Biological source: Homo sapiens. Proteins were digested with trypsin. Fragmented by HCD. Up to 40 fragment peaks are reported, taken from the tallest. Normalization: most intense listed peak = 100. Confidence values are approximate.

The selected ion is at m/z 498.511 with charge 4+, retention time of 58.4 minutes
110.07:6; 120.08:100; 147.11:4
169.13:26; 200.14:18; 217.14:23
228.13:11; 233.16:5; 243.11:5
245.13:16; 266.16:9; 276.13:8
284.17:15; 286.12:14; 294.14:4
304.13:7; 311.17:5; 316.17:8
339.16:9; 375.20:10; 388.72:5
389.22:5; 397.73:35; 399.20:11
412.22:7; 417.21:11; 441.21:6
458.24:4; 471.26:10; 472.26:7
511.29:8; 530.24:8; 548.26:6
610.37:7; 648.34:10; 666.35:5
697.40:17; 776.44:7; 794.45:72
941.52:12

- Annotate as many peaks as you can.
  {"y1": 147.11, "y2": 284.17, "y5": 610.37, "y6": 697.40, "y7": 794.45, "y7++": 397.73, "y8": 941.52, "y8++": 471.26, "b2": 245.13, "b3": 316.17, "b4": 417.21, "b5": 548.26, "y2-H2O": 266.16, "y7-H2O": 776.44, "y7-H2O++": 388.72, "b4-H2O": 399.20, "b5-H2O": 530.24, "a2": 217.14, "a4": 389.22, "int(NL-CO)": 200.14, "int(NL)": 228.13, "int(QN)": 243.11, "int(FQ)": 276.13, "int(MAT-H2O)": 286.12, "int(MAT)": 304.13, "int(NLF)": 375.20, "int(PSIN)": 412.22, "int(PSINV)": 511.29, "int(PSINVH)": 648.34, "imm(H)": 110.07, "imm(F)": 120.08}

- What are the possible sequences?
  LMATMFQNLFPSINVHK - secure, 99%

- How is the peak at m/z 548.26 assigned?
  Ion b5 is the peak at m/z 548.26: the first 5 residues (LMATM), charge 1+.